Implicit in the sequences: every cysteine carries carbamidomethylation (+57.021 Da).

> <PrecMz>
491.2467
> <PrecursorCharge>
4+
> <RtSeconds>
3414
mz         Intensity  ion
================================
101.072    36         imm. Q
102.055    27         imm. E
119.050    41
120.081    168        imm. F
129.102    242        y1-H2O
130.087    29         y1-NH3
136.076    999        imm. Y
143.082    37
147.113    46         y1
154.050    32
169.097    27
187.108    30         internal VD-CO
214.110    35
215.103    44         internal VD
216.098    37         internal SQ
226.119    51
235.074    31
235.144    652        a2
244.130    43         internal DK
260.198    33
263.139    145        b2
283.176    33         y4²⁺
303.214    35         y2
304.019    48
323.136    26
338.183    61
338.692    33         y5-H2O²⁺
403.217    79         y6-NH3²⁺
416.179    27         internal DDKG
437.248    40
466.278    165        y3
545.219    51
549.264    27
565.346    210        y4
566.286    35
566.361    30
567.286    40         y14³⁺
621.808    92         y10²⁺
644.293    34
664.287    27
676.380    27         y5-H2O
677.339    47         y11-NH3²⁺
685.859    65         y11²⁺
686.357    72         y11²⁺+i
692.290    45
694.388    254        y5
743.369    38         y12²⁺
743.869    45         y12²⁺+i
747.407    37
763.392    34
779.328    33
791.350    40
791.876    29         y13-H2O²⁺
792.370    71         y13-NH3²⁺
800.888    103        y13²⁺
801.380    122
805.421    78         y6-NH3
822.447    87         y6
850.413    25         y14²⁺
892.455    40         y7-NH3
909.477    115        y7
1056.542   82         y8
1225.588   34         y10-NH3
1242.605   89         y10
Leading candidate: VYVDDKGEFSQEVYRK
Reliability: firm
Modified residues: none | Chemical formula: C88H132N22O29 | Calculated mass: 1960.9531 Da | Precursor error: +2.4 ppm | Matched intensity: 82% | Residues the ladder does not order: V1-Y2, G7-E8

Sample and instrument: The biological source of the sample is Helicobacter cinaedi CCUG 18818 = ATCC BAA-847. Conditions of this sample: strain: ATCC BAA-847. For digestion, trypsin was used. Spectra were acquired on Q Exactive HF.